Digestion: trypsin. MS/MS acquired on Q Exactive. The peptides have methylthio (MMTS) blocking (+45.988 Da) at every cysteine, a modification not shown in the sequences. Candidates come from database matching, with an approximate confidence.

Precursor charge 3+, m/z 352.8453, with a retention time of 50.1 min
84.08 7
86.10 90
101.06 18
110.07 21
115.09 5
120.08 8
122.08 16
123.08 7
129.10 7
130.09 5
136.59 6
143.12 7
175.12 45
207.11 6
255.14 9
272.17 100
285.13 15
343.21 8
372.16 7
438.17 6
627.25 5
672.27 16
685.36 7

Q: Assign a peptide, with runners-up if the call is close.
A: SFHEGNLPR
Confidence: very strong, 98%
Alternatives: none

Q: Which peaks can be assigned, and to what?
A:
86.10	imm(L/I)
110.07	imm(H)
120.08	imm(F)
136.59	y2^2
175.12	y1
207.11	a2
255.14	y2-NH3
272.17	y2
285.13	internal-FH
372.16	b3
438.17	internal-HEGN
672.27	b6
685.36	y6

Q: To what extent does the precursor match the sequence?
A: Theory gives m/z 352.8456; the error is then -0.7 ppm.

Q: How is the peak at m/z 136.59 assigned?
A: At m/z 136.59 the ion is y2^2, which denotes the last 2 residues (PR), charge 2+.

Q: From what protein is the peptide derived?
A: Protein phosphatase 2C homolog 2 (PTC2, P39966), residues 86 to 94.